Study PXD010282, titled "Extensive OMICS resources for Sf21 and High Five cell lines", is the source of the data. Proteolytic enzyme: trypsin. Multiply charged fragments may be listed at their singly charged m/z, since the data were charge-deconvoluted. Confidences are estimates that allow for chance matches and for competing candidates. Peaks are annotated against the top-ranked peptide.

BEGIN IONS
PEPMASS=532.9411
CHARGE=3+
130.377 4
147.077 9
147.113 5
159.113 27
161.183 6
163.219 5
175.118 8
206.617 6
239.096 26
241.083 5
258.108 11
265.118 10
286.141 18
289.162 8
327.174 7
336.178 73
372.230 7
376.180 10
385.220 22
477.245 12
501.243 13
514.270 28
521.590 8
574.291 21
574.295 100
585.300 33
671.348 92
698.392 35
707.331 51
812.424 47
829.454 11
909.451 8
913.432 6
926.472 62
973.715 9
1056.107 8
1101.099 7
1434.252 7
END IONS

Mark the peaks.
y1 +R: 175.118
y3 +GG: 289.162
y5 +TS: 477.245
y6 +P: 574.295
y7 +P: 671.348
y7^2+: 336.178
b3 +RIN[Deamidated]: 385.220
b5 +EA: 585.300
b6 +L: 698.392
b7 +N: 812.424
b8 +N: 926.472
y7-H2O^2+: 327.174
b8-NH3: 909.451
internal PTS: 286.141

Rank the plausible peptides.
RIN[Deamidated]EALNNPPTSGGR (prob. 98%)